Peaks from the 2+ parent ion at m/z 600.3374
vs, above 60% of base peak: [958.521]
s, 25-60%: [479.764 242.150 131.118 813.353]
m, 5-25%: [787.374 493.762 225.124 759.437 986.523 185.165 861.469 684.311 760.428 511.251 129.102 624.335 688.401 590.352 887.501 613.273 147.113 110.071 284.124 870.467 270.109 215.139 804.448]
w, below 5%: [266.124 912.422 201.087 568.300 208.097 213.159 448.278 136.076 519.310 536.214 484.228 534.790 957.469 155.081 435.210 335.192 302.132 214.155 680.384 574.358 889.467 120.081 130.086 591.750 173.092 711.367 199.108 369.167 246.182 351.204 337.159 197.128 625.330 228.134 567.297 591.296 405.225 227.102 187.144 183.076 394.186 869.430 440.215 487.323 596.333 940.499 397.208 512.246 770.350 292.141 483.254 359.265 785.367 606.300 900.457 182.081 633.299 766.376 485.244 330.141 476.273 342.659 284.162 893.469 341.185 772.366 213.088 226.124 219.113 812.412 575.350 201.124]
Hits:
  LQPGDVAAISTK [0.99]
Molecular formula: C52H90N14O18
Monoisotopic mass: 1198.6558 Da
Precursor error: +3.7 ppm
Cleavages seen: 9 of 11
Matched peaks:
y1-H2O 129.102
y1-NH3 130.086
y1 147.113
a2 214.155
b2-NH3 225.124
b2 242.150
internal PGD 270.109
y3 335.192
internal PGDVA 440.215
y4 448.278
y10(2+) 479.764
a5 483.254
b5 511.251
y5 519.310
y11-H2O(2+) 534.790
y6 590.352
y8 804.448
y9 861.469
y10 958.521

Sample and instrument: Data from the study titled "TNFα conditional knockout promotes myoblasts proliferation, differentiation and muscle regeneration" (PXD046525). The material is from Mus musculus. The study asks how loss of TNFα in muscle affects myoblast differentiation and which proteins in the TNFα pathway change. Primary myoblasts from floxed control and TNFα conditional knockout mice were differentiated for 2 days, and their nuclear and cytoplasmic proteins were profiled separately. Proteins were proteolysed with trypsin. These are HCD spectra acquired on Orbitrap Exploris 480.